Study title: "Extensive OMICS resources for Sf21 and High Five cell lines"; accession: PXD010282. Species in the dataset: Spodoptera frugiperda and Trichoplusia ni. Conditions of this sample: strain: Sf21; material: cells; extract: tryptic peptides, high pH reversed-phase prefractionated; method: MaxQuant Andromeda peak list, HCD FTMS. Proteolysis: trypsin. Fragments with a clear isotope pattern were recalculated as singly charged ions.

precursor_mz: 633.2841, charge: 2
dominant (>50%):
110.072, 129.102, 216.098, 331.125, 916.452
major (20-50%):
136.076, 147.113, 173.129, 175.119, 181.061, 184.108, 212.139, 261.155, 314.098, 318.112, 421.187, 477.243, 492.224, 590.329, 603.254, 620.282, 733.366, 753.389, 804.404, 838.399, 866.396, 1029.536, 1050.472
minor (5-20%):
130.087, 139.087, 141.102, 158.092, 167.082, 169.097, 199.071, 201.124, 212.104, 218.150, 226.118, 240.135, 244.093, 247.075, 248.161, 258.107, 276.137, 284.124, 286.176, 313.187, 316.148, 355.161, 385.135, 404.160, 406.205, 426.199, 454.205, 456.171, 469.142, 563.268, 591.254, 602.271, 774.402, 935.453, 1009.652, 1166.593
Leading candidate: SQDMAIQAC[Carbamidomethyl]NK [99%]
Modifications: carbamidomethylation on C9
Formula: C49H84N16O19S2
Share of listed intensity explained: 40%
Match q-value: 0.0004
Measured neutral mass: 1264.554 Da
Peak identities: y1-18 129.10, y1-17 130.09, y1 147.11, b2-17 199.07, b2 216.10, y2 261.16, internal AIQ 313.19, b3-17 314.10, internal DMA 318.11, b3 331.13, y3-17 404.16, y3 421.19, y4 492.22, y5-17 603.25, y5 620.28, y6 733.37, y7 804.40, y8 935.45, y9 1050.47